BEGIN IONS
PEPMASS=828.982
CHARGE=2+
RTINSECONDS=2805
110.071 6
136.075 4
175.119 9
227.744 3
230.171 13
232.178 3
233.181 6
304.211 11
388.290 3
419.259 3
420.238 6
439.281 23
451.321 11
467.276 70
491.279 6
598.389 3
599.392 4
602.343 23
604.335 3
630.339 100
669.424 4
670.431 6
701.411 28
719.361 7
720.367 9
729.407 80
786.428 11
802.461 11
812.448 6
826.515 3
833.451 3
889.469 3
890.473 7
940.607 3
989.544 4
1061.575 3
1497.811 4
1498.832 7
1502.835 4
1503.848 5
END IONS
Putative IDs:
  (+304.21)-NGQDLGVAFK(+304.21) (highly likely)
Formula: C62[13C]14H123N15[15N]4O21 | Monoisotopic mass: 1655.9492 Da | Share of listed intensity explained: 7% | Bonds covered: 7 of 9 | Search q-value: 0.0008 | Order not shown by the fragments: G2-Q3, L5-G6
Marked peaks: 419.259 [b1], 451.321 [y1], 598.389 [y2], 604.335 [b3], 669.424 [y3], 719.361 [b4], 889.469 [b6]

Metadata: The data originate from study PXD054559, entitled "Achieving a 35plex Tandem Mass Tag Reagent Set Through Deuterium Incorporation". Source species: Homo sapiens. The digesting enzyme was trypsin. For these spectra the fragmentation method was HCD.